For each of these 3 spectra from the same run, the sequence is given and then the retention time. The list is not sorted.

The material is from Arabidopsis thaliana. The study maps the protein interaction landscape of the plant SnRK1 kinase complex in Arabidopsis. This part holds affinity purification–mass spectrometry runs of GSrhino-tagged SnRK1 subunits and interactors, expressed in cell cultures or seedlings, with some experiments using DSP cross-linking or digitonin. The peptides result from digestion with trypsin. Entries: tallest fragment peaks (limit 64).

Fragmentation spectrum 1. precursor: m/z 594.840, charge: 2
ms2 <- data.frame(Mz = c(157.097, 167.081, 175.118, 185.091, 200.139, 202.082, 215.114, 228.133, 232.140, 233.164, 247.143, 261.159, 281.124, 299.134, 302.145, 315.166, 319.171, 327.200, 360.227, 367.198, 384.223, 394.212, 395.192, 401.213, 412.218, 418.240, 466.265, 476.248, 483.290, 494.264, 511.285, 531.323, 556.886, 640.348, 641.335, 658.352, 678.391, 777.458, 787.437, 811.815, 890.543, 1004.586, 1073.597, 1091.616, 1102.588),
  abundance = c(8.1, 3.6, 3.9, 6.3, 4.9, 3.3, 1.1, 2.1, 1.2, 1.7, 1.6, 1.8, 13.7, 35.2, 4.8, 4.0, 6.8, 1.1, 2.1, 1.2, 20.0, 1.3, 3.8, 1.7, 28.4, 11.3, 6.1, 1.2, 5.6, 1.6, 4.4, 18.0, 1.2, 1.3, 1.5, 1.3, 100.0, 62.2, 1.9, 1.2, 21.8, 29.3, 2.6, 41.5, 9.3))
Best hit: PSNLVFIVSGR
ID confidence: 99%
Next best: none in contention
Fragment assignments: 678.391 y6; 777.458 y7; 1091.616 y10; 299.134 b3; 1004.586 y9; 412.218 b4; 890.543 y8; 384.223 a4; 531.323 y5; 281.124 b3-18; 418.240 y4; 157.097 a2; 319.171 y3; 185.091 b2; 483.290 a5; 200.139 internal-NL-28; 302.145 y3-17; 511.285 b5; 315.166 internal-SNL; 175.118 y1; 395.192 b4-17; 167.081 b2-18; 202.082 internal-SN; 1073.597 y10-18; 360.227 internal-LVF; 228.133 internal-NL; 261.159 internal-FI; 233.164 internal-FI-28; 401.213 y4-17; 247.143 internal-VF; 494.264 b5-17; 640.348 b6-18; 658.352 b6; 232.140 y2; 327.200 internal-NLV; 215.114 y2-17
tR = 42.6 min

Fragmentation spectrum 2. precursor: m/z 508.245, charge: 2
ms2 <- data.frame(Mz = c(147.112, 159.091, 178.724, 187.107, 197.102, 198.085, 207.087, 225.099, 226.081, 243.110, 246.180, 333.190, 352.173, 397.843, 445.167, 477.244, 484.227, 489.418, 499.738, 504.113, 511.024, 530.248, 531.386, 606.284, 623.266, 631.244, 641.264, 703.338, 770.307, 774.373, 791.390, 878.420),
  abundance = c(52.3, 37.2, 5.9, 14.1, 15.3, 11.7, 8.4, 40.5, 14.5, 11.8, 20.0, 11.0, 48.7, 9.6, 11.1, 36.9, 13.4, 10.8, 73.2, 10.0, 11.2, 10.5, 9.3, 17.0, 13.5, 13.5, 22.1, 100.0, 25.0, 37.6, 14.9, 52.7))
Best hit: HSTWEEVK
ID confidence: 99%
Next best: none in contention
Fragment assignments: 878.420 y7; 147.112 y1; 225.099 b2; 159.091 Imm-W; 770.307 b6; 641.264 b5; 246.180 y2; 197.102 a2; 791.390 y6; 445.167 internal-WEE; 207.087 b2-18
tR = 30.9 min

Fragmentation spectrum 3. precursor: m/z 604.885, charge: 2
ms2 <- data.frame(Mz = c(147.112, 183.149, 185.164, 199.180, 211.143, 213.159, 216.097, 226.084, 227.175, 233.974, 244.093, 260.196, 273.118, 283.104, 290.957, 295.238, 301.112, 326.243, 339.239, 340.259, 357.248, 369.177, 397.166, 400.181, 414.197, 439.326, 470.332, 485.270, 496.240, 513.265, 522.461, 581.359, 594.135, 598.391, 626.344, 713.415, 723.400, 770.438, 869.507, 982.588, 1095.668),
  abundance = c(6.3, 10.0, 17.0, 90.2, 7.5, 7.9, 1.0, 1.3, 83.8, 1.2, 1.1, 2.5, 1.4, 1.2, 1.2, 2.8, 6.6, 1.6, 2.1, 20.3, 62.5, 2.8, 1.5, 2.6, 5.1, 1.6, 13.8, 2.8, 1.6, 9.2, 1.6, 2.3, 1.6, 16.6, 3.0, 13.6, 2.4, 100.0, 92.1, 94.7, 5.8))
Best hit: IIIVGN[Deamidated]QLPIK
ID confidence: 99%
Next best: none in contention
Fragment assignments: 770.438 y7; 982.588 y9; 869.507 y8; 199.180 a2; 227.175 b2; 357.248 y3; 340.259 b3; 185.164 internal-IV-28; 598.391 y5; 470.332 y4; 713.415 y6; 183.149 internal-LP-28; 213.159 internal-IV; 211.143 internal-LP; 301.112 internal-GN[Deamidated]Q; 147.112 y1; 1095.668 y10; 414.197 internal-GN[Deamidated]QL; 400.181 internal-VGN[Deamidated]Q; 260.196 y2; 581.359 y5-17; 339.239 y3-18; 326.243 internal-IIV; 439.326 b4; 244.093 internal-N[Deamidated]Q; 216.097 internal-N[Deamidated]Q-28
tR = 42.8 min